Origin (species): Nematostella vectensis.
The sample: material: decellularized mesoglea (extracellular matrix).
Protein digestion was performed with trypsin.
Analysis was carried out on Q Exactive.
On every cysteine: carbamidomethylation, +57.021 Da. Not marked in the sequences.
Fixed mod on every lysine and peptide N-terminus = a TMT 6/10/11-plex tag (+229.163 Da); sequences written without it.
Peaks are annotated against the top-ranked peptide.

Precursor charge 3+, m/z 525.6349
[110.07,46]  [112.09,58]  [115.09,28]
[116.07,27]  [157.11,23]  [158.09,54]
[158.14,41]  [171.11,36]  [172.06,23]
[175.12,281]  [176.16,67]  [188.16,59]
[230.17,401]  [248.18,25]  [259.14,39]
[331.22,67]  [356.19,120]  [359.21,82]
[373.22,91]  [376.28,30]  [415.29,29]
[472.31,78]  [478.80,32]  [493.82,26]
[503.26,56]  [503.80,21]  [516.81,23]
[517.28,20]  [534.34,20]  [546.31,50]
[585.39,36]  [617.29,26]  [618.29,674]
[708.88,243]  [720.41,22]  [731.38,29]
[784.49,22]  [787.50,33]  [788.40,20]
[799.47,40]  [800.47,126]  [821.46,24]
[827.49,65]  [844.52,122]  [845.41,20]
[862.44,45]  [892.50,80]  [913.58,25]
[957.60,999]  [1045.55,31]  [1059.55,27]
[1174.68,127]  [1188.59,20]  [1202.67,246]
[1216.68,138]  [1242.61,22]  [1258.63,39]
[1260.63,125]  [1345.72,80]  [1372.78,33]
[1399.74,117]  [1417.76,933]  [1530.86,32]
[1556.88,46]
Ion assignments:
ion	m/z
y1	175.12
y3	373.22
y5	787.50
y6	844.52
y7	957.60
y10	1216.68
b1	359.21
b3	503.26
b4	618.29
b5	731.38
b6	788.40
b7	845.41
b8	1202.67
y1-H2O	157.11
y1-NH3	158.09
y2-NH3	259.14
y3-NH3	356.19
y6-NH3	827.49
a1	331.22
a8	1174.68
internal IG	171.11
internal GK	415.29
internal GGK	472.31
internal IGGK	585.39
imm. R-NH3	112.09
cleaved tag	230.17
Shortlist:
- EGSDIGGKPTR (prob. 99%)
Modified residues: only the fixed ones | Theoretical neutral mass: 1573.8830 Da | Backbone bonds with an ion: 8 of 10 | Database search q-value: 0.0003 | Species: Nematostella vectensis | Measured neutral mass: 1573.883 Da | Residues whose order the peaks leave open: G2-S3, P9-T10